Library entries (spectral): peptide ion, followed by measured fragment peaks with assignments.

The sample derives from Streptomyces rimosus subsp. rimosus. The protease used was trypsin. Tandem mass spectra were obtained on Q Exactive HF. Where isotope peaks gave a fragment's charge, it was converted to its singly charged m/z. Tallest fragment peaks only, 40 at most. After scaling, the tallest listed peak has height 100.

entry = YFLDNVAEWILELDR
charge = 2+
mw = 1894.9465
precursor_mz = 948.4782
No.        m/z (Th)   rel_int    ion
===========================================
1          136.076    29         Imm-Y
2          175.119    23         y1
3          233.093    6
4          251.103    15
5          279.098    17
6          283.145    54         a2
7          311.141    34         b2
8          315.205    5
9          329.147    5          DNV internal
10         330.166    7
11         343.162    7          LDN internal
12         376.186    6          FLD internal
13         392.183    7
14         403.231    12         y3
15         463.253    5
16         493.233    6
17         532.274    12         y4
18         539.254    7          b4
19         576.337    6
20         608.266    9
21         636.268    5          b5-NH3
22         645.358    18         y5
23         707.341    6
24         735.339    4          b6-NH3
25         752.363    4          b6
26         758.443    16         y6
27         818.464    5
28         944.522    32         y7
29         1028.601   40
30         1073.565   30         y8
31         1144.603   100        y9
32         1175.669   18
33         1243.671   20         y10
34         1298.714   13
35         1357.714   23         y11
36         1403.786   5
37         1472.741   35         y12
38         1504.827   6
39         1585.825   26         y13
40         1894.973   9
//
Estimated confidence: high

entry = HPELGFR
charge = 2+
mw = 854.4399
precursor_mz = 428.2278
No.        m/z (Th)   rel_int    ion
===========================================
1          66.902     4
2          70.066     64         Imm-P
3          72.082     9
4          83.061     4
5          84.082     8
6          86.097     18         Imm-L/I
7          110.072    100        Imm-H
8          112.087    3          Imm-R-NH3
9          120.082    6          Imm-F
10         129.103    9
11         130.087    8
12         138.066    4
13         147.113    13
14         154.098    11
15         158.093    4          y1-NH3
16         175.120    15         y1
17         182.093    6
18         199.109    4          PE-CO internal
19         217.134    11
20         227.103    7          PE internal
21         235.120    8          b2
22         252.110    4
23         346.152    5          b3-H2O
24         351.178    5
25         356.243    3
26         359.029    7
27         379.213    3          y3
28         399.178    2
29         464.262    4
30         492.295    17         y4
31         496.229    6
32         498.247    4
33         567.305    14
34         595.300    7
35         610.370    8
36         621.337    10         y5
37         673.367    10
38         718.392    47         y6
39         757.434    4
40         837.440    28
//
Estimated confidence: high

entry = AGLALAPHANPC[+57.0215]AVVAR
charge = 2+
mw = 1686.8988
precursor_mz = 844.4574
No.        m/z (Th)   rel_int    ion
===========================================
1          129.103    5
2          136.076    9
3          147.113    4
4          175.120    9          y1
5          235.121    7          PH internal
6          242.150    8          b3
7          244.092    2
8          260.198    11
9          268.166    3
10         285.193    4          a4
11         304.131    9
12         313.188    14         b4
13         322.141    5
14         339.204    4
15         356.230    3
16         375.225    7
17         381.251    4
18         384.226    9
19         398.277    7          a5
20         420.201    3          PHAN internal
21         426.168    3
22         426.273    5          b5
23         427.170    3
24         452.287    3
25         455.242    3
26         469.316    5
27         523.298    3
28         552.777    3
29         567.230    2
30         585.240    3
31         772.419    13         y7
32         826.427    8
33         886.458    11         y8
34         957.495    15         y9
35         1094.557   15         y10
36         1191.609   96         y11
37         1212.623   3
38         1262.646   20         y12
39         1375.739   5          y13
40         1687.860   100
//
Estimated confidence: high